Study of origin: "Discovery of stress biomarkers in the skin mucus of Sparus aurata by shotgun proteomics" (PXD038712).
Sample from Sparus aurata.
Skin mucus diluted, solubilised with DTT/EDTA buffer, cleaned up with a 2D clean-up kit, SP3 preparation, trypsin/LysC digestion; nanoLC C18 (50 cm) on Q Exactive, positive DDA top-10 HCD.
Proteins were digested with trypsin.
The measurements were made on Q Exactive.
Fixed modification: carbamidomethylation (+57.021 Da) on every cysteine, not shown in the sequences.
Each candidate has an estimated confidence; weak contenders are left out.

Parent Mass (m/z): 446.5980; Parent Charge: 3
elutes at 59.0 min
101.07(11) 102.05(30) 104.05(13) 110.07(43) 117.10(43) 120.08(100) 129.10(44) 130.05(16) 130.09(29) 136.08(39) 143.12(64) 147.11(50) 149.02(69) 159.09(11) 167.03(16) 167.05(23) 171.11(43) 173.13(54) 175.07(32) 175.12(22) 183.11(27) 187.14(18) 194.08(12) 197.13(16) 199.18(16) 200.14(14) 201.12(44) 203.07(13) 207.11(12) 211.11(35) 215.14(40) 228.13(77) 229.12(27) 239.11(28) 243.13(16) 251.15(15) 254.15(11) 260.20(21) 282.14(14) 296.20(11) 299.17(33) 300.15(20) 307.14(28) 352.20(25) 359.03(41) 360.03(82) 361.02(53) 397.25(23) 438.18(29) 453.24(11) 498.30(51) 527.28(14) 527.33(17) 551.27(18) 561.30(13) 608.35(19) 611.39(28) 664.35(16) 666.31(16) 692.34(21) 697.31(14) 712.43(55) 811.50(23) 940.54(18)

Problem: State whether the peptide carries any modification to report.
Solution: The answer is no.

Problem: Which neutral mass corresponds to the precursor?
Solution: Taking the proton mass 1.00728 off the m/z and then multiplying by 3 gives 1336.772 Da.

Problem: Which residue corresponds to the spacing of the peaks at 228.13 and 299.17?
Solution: Taking the difference yields 71.04, in agreement with alanine (A), residue mass 71.04.

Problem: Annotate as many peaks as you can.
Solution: {"y1+": 147.11, "y2+": 260.20, "y3+": 397.25, "y4+": 498.30, "y5+": 611.39, "y6+": 712.43, "y7+": 811.50, "y8+": 940.54, "b2+": 228.13, "b3+": 299.17, "b5+": 527.28, "y1-H2O+": 129.10, "y1-NH3+": 130.09, "b2-NH3+": 211.11, "b3-NH3+": 282.14, "a2+": 200.14, "AVE internal": 300.15, "ITH internal": 352.20, "TITH internal": 453.24, "immonium Q": 101.07, "immonium E": 102.05, "immonium H": 110.07}

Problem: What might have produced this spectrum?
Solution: VQAVEVTITHLK
P(correct): 99%